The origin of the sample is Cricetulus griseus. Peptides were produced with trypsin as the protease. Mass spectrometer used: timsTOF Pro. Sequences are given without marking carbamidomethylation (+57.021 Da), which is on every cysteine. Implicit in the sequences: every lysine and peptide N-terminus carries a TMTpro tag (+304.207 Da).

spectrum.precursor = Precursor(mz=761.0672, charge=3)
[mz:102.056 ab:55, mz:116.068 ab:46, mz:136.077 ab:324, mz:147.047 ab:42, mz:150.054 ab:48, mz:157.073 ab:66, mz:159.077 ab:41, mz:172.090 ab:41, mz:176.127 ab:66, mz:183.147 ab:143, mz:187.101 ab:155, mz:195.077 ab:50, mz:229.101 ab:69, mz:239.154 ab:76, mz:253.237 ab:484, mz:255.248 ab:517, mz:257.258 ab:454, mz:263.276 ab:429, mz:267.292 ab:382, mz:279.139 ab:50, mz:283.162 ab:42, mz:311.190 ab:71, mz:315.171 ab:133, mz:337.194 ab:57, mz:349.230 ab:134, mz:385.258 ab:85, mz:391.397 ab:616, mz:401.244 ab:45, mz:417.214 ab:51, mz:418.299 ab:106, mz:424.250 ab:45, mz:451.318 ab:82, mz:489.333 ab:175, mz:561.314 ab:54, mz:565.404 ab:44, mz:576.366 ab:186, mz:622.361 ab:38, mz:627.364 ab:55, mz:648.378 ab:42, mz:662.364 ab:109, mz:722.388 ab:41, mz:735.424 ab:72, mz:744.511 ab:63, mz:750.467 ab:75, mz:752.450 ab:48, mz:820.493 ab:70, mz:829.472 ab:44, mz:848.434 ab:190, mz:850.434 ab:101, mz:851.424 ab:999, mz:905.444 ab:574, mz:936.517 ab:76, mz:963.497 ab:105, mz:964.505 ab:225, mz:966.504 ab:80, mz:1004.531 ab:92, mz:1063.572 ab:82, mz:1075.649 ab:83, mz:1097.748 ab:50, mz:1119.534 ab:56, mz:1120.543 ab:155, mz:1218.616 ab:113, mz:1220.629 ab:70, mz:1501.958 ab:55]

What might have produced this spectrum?
LASCDIVVDVGGEYNPLR, 99%

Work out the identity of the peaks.
385.258 = y3, 662.364 = y5, 848.434 = y7, 905.444 = y8, 1004.531 = y9, 1119.534 = y10, 1218.616 = y11, 418.299 = b1, 489.333 = b2, 576.366 = b3, 851.424 = b5, 964.505 = b6, 1063.572 = b7, 936.517 = a6, 102.056 = Imm-E, 136.077 = Imm-Y

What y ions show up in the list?
y3, y5, y7, y8, y9, y10 and y11.

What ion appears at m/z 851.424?
mz=851.424; ion=b5; description=the first 5 residues (LASCD), charge 1+

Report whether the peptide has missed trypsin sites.
None present.

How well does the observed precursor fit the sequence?
Referenced to the computed m/z of 761.0654, the error is +2.3 ppm.